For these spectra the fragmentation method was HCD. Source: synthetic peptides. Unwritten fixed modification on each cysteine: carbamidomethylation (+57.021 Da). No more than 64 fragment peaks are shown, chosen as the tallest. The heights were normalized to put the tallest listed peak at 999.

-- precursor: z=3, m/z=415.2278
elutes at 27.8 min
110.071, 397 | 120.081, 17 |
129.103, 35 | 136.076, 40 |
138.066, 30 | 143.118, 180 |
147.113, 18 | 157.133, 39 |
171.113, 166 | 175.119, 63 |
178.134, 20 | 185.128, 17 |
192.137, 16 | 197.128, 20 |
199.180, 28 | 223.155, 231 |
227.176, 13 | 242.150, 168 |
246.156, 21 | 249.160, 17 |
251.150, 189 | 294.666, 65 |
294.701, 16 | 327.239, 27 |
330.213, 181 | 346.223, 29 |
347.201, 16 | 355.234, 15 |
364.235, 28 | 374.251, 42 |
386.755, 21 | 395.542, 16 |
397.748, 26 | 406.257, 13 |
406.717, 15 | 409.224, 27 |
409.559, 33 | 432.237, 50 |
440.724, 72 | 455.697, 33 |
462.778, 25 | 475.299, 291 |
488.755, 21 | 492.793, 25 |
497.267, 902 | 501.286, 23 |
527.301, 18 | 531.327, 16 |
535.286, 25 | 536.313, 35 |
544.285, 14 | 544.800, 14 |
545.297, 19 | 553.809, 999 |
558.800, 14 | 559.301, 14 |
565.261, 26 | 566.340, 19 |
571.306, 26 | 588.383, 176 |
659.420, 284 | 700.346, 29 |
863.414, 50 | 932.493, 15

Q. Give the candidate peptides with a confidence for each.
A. HLLYERWAR (prob. 0.99)

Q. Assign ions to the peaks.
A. 553.809 -> y8++, 497.267 -> y7++, 110.071 -> immonium H, 223.155 -> a2, 251.150 -> b2, 440.724 -> y6++, 175.119 -> y1, 863.414 -> y6-NH3, 432.237 -> y3, 136.076 -> immonium Y, 409.559 -> precursor-H2O+++ M+1, 700.346 -> y5-NH3, 346.223 -> b3-H2O, 364.235 -> b3, 199.180 -> internal LL-CO, 409.224 -> precursor-H2O+++, 571.306 -> y4-NH3, 535.286 -> b8++, 488.755 -> y7-NH3++, 246.156 -> y2, 545.297 -> y8-NH3++, 527.301 -> b4, 544.800 -> y8-H2O++, 227.176 -> internal LL

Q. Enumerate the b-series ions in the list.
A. b2, b3, b4 and b8.

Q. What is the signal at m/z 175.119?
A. Ion y1 is the peak at m/z 175.119: the last residue (R), charge 1+.

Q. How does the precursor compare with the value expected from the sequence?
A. A theoretical m/z of 415.2280 puts the error at -0.5 ppm.